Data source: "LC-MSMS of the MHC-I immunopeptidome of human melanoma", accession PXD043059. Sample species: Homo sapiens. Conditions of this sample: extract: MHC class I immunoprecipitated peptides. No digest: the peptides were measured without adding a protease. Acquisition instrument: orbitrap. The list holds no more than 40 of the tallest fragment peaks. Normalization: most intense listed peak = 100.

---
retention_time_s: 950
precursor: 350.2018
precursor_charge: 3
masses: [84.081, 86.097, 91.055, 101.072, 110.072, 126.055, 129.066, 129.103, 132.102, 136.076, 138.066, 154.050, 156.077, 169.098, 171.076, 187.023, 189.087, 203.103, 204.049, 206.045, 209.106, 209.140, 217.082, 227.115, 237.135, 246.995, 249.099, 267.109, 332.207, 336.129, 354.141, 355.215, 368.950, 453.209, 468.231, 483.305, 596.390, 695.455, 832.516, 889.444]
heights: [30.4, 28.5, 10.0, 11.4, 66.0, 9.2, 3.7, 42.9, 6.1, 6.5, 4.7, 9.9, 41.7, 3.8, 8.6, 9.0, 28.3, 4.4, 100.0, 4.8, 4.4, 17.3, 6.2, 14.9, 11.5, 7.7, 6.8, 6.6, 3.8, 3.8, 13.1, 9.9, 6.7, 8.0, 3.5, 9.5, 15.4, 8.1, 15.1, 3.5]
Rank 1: SEHVLKKAH (high, 99%)
Modifications: none
Chemical formula: C46H77N15O13
Theoretical neutral mass: 1047.5825 Da
Intensity explained: 56%
Bonds covered: 6 of 8
Source protein: Vam6/Vps39-like protein (VPS39, Q96JC1)
Residues: 492-500
Protein's organism: Homo sapiens
Neutral mass: 1047.584 Da
Marked peaks: 110.072: imm H, 156.077: y1, 84.081: imm K-NH3, 86.097: imm L/I, 189.087: a2, 209.140: int HV-CO, 596.390: y5, 832.516: y7, 227.115: y2, 354.141: b3, 237.135: int HV, 483.305: y4, 695.455: y6, 453.209: b4, 249.099: int EH-H2O, 267.109: int EH, 217.082: b2, 138.066: y1-H2O, 209.106: y2-H2O, 336.129: b3-H2O